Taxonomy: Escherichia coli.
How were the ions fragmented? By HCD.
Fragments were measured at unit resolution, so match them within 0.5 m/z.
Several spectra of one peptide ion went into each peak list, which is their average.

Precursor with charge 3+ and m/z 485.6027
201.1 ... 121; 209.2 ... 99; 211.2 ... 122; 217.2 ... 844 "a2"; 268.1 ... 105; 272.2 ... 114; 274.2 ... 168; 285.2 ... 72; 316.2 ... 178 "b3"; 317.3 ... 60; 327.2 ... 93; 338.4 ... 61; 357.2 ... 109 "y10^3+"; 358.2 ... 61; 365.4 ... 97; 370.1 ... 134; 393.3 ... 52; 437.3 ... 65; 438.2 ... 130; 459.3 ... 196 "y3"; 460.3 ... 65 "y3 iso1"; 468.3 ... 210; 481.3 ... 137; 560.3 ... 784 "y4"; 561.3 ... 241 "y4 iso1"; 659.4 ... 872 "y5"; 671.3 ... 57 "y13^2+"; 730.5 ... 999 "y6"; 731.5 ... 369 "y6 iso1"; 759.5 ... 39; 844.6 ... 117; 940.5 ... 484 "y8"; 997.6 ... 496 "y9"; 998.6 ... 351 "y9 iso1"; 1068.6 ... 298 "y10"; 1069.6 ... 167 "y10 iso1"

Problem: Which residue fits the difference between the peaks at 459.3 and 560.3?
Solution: Gap of 101.0 observed, consistent with residue mass 101.0 for threonine (T).

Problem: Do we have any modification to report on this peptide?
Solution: No, none.

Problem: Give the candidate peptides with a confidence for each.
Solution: IMAAAGPLAVTFHR (confidence 0.99)

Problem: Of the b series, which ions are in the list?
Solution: b3.

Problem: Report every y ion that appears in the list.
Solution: y3, y4, y5, y6, y8, y9, y10 and y13.